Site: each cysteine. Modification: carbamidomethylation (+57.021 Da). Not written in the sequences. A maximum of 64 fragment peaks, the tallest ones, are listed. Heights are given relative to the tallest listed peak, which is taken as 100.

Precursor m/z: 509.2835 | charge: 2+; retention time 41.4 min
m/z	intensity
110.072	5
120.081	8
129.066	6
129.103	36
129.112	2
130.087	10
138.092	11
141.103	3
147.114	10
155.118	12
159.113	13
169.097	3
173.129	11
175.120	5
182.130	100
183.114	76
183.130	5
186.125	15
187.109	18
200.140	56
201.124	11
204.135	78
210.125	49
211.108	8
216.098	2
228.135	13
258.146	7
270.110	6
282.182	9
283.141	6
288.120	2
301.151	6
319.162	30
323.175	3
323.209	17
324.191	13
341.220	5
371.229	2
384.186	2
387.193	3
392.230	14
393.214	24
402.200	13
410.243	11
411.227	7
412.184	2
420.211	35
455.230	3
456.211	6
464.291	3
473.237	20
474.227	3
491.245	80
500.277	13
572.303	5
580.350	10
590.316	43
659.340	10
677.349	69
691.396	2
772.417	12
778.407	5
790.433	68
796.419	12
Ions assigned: y1+ = 147.114; y2+ = 204.135; y3+ = 319.162; y4+ = 420.211; y5+ = 491.245; y6+ = 590.316; y7+ = 677.349; y8+ = 790.433; b2+ = 228.135; b3+ = 341.220; y1-H2O+ = 129.103; y1-NH3+ = 130.087; y2-H2O+ = 186.125; y2-NH3+ = 187.109; y3-H2O+ = 301.151; y4-H2O+ = 402.200; y5-H2O+ = 473.237; y6-H2O+ = 572.303; y7-H2O+ = 659.340; y8-H2O+ = 772.417; b2-H2O+ = 210.125; b2-NH3+ = 211.108; b3-H2O+ = 323.209; b3-NH3+ = 324.191; b4-H2O+ = 410.243; b4-NH3+ = 411.227; b6-H2O+ = 580.350; b8-H2O+ = 796.419; a2+ = 200.140; p-H2O++ = 500.277; internal LS-CO = 173.129; internal LS-H2O = 183.114; internal LS = 201.124; internal SVA = 258.146; internal ATD-H2O = 270.110; internal ATD = 288.120; internal LSVA = 371.229
Assignment: QVLSVATDGK (confidence 0.99)
Modified residues: none
Molecular formula: C43H76N12O16
Calculated monoisotopic mass: 1016.5502 Da
Intensity explained: 77%
Source protein: Cytoplasmic dynein 2 intermediate chain 2 (DYNC2I2, Q96EX3)
Protein positions: 285-294
Taxon: Homo sapiens
Measured neutral mass: 1016.552 Da
Stretches of unproven order: Q1-V2

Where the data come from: Species of origin: Homo sapiens. Tandem mass spectra were obtained by HCD.